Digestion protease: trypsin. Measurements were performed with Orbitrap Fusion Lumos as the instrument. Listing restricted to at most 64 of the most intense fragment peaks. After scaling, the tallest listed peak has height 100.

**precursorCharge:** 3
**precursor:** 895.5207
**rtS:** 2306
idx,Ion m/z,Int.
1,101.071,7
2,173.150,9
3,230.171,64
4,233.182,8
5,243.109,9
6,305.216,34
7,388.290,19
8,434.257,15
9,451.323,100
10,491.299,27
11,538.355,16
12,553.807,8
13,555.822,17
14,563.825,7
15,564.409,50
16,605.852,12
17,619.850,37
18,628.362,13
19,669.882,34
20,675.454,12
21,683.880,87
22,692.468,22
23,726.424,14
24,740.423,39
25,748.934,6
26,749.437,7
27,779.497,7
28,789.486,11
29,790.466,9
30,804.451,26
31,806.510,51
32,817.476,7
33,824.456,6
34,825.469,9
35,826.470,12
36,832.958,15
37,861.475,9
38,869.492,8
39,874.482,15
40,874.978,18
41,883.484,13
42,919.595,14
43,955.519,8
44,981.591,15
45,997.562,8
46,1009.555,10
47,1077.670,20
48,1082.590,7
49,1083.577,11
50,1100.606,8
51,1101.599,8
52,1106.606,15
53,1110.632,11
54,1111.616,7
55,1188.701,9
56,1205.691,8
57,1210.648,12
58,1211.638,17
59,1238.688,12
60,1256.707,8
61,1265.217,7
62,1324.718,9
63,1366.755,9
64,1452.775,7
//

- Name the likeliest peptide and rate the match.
  [TMTpro]-EK[TMTpro]DEQQLQGTINQLK[TMTpro]
How sure: high, 99%
Lower-ranked matches: none found

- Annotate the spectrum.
  m/z 451.323: y1+
m/z 683.880: b6++
m/z 806.510: y4+
m/z 564.409: y2+
m/z 740.423: b7++
m/z 619.850: b5++
m/z 305.216: cleaved tag
m/z 491.299: b3++
m/z 804.451: b8++
m/z 692.468: y3+
m/z 1077.670: y7+
m/z 874.978: b10-NH3++
m/z 555.822: b4++
m/z 832.958: b9++
m/z 981.591: b3+
m/z 874.482: b10-H2O++
m/z 434.257: b1+
m/z 919.595: y5+
m/z 883.484: b10++
m/z 1238.688: b5+
m/z 1110.632: b4+
m/z 789.486: y4-NH3+
m/z 1188.701: y8-NH3+
m/z 1366.755: b6+
m/z 243.109: int. NQ
m/z 101.071: imm Q
m/z 824.456: b9-NH3++

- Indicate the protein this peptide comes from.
  Early endosome antigen 1 (Eea1, Q8BL66), residues 951 to 965.

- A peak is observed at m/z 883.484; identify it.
  Identity of m/z 883.484: b10++ - the first 10 residues (EKDEQQLQGT), charge 2+.

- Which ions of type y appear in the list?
  y1, y2, y3, y4, y5 and y7.

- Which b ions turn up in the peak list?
  b1, b3, b4, b5, b6, b7, b8, b9 and b10.